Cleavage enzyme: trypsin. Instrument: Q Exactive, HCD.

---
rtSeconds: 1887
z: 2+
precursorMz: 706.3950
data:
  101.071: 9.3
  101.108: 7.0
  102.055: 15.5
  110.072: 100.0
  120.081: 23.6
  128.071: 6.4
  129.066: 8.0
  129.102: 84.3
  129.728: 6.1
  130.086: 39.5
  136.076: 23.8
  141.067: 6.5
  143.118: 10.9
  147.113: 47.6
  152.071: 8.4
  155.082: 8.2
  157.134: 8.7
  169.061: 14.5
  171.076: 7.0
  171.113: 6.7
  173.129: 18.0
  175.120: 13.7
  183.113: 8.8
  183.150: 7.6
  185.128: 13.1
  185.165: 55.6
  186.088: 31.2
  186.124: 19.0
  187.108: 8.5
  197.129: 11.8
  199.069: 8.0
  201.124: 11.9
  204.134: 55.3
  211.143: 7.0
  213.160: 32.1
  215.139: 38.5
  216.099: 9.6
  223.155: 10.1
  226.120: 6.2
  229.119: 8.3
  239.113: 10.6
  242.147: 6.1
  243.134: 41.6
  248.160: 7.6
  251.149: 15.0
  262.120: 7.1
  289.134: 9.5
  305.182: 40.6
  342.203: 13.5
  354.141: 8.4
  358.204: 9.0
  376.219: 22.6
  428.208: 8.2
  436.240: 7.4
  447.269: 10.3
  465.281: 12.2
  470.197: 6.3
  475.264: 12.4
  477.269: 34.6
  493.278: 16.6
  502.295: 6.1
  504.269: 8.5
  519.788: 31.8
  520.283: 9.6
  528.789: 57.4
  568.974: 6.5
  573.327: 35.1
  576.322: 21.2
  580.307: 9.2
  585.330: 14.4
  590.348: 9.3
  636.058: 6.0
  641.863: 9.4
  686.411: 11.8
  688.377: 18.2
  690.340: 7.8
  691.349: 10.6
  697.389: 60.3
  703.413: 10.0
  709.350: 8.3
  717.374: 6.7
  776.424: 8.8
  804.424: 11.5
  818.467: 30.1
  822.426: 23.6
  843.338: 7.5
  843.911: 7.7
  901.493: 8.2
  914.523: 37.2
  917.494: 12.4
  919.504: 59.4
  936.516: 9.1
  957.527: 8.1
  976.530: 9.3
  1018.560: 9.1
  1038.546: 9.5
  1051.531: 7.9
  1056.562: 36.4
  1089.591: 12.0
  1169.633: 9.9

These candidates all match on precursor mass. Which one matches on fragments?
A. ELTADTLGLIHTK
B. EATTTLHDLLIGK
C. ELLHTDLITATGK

C, ELLHTDLITATGK. Ion types: b and y; matched: 6 for A, 3 for B and 17 for C.

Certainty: 99%
Peaks accounted for: Imm-K 101.108; a1 102.055; Imm-H 110.072; y1-H2O 129.102; y1-NH3 130.086; y1 147.113; y2-H2O 186.124; y2-NH3 187.108; internal DL-CO 201.124; y2 204.134; a2 215.139; internal LH-CO 223.155; internal DL 229.119; internal HT 239.113; b2 243.134; internal LH 251.149; y3 305.182; internal DLI 342.203; internal HTD 354.141; y4-H2O 358.204; y4 376.219; a4 465.281; b4-H2O 475.264; y5 477.269; b4 493.278; y10-H2O++ 519.788; y10-NH3++ 520.283; y10++ 528.789; y6-NH3 573.327; b5-H2O 576.322; y11++ 585.330; y6 590.348; y12++ 641.863; y7-NH3 686.411; b6-H2O 691.349; parent-H2O++ 697.389; b6 709.350; b7-H2O 804.424; y8 818.467; b7 822.426; y9-H2O 901.493; b8-H2O 917.494; y9 919.504; b9-H2O 1018.560; y10-H2O 1038.546; y10 1056.562; b10-H2O 1089.591; y11 1169.633